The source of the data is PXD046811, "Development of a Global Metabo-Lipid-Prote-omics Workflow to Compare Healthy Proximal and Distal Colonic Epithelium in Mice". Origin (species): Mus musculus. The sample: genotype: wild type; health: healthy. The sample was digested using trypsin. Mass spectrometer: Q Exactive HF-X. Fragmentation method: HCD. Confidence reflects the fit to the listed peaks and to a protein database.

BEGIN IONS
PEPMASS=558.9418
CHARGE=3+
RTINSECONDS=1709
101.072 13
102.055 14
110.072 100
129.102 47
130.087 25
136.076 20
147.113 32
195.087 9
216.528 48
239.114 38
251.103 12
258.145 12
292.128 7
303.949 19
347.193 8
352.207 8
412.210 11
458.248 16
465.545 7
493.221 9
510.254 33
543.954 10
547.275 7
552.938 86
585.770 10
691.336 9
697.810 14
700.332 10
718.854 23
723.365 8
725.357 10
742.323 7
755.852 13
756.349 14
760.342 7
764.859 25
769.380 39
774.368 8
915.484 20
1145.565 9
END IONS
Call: HTYQTEPDRTVAEK (prob. 0.99)
Modified residues: none
Molecular formula: C71H111N21O26
Precursor mass error: +1.6 ppm
Intensity explained: 73%
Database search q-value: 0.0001
Residues the ladder does not order: Y3-Q4, T5-E6, P7-D8, R9-V11
Annotation: y1 147.11, y3 347.19, y6++ 352.21, y8 915.48, y8++ 458.25, y10 1145.57, y12++ 718.85, y13++ 769.38, b2 239.11, b12++ 700.33, b13++ 764.86, y1-H2O 129.10, y1-NH3 130.09, y2-H2O 258.15, b6-H2O 742.32, b12-H2O++ 691.34, b13-H2O++ 755.85, b13-NH3++ 756.35, p-H2O+++ 552.94, YQ internal 292.13, immonium Q 101.07, immonium E 102.06, immonium H 110.07, immonium Y 136.08